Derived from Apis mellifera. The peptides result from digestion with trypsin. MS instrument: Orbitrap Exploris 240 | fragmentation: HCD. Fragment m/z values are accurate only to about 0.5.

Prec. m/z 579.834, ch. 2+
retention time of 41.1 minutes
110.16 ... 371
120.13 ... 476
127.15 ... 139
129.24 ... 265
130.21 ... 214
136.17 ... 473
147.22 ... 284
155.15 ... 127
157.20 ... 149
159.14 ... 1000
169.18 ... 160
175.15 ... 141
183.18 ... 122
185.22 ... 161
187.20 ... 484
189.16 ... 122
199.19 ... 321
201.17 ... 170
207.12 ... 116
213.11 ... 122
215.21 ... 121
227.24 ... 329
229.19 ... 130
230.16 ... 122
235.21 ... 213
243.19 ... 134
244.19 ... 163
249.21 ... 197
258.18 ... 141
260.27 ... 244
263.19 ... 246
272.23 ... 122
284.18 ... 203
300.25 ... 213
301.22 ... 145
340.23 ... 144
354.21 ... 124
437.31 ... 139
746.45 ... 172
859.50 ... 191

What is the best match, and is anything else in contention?
SVLLEELDIK
Posterior probability: 0.98
Alternatives: none close

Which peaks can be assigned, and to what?
147.22  y1 +K
260.27  y2 +I
746.45  y6
859.50  y7 +L
187.20  b2 +SV
300.25  b3 +L
129.24  y1-H2O
243.19  y2-NH3
169.18  b2-H2O
159.14  a2
272.23  a3

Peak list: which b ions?
b2 and b3.

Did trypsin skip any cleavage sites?
No.

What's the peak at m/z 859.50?
That peak, m/z 859.50, is y7: the last 7 residues (LEELDIK), charge 1+.